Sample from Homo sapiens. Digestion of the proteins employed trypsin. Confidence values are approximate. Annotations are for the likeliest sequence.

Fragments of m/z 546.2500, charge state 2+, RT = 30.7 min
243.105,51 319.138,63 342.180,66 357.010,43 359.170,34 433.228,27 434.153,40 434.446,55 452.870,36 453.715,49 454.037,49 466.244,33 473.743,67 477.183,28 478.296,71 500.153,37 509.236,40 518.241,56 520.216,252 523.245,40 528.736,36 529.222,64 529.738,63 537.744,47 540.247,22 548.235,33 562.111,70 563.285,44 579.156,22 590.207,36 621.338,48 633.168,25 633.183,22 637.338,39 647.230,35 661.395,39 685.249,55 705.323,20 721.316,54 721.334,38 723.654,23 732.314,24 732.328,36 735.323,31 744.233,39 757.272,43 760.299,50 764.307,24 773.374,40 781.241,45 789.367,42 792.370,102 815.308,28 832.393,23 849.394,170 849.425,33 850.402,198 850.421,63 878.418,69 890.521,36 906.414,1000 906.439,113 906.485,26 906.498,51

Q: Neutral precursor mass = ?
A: Taking the proton mass 1.00728 off the m/z and then multiplying by 2 gives 1090.485 Da.

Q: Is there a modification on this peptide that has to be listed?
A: Affirmative: phosphorylation on Y6.

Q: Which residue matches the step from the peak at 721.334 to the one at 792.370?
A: Measured gap 71.036 versus residue mass 71.037: a match to alanine (A).

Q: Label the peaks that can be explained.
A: y5 (721.334) | y6 (792.370) | y7 (849.394) | y8 (906.414) | y8²⁺ (453.715) | precursor-NH3²⁺ (537.744)

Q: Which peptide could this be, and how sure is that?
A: GQGGAY(+79.97)AFLK
ID confidence: 99%